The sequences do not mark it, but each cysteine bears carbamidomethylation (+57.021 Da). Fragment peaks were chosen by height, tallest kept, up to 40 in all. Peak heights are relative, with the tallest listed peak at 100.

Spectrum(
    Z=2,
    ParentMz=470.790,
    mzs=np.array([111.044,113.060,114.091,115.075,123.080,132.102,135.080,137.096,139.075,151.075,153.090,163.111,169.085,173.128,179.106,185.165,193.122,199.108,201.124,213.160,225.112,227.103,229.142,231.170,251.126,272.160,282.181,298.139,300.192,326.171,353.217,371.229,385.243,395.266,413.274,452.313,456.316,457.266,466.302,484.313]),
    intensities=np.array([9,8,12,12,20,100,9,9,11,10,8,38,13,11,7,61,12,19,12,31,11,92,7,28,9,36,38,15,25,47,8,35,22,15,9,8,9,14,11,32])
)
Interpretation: IVSLAPEVI
Confidence in the match: 99%
Modified residues: none; Calculated monoisotopic mass: 939.5641 Da; Matched intensity: 74%; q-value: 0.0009; Organism: Synechococcus elongatus; Measured neutral mass: 939.565 Da; Order not shown by the fragments: I1-V2, P6-E7
Assigned peaks:
114.091 → y1-H2O+
132.102 → y1+
173.128 → int. SL-CO
185.165 → a2+
199.108 → int. PE-CO
201.124 → int. SL
213.160 → b2+
227.103 → int. PE
231.170 → y2+
272.160 → int. SLA
282.181 → b3-H2O+
298.139 → int. APE
300.192 → b3+
326.171 → int. PEV
371.229 → int. VSLA
395.266 → b4-H2O+
413.274 → b4+
456.316 → a5+
457.266 → y4+
466.302 → b5-H2O+
484.313 → b5+

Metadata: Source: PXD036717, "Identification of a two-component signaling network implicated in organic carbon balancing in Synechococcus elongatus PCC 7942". Species of origin: Synechococcus elongatus PCC 7942 = FACHB-805. Experimental condition: strain: PCC 7942; material: cells; genotype: sucrose export strain (CscB-SPS); extract: streptavidin-enriched biotinylated proteins; comparison: ManS-APEX2 bait versus parent strain without fusion. For digestion, trypsin was used. Spectrometer: Q Exactive. Where isotope peaks gave a fragment's charge, it was converted to its singly charged m/z.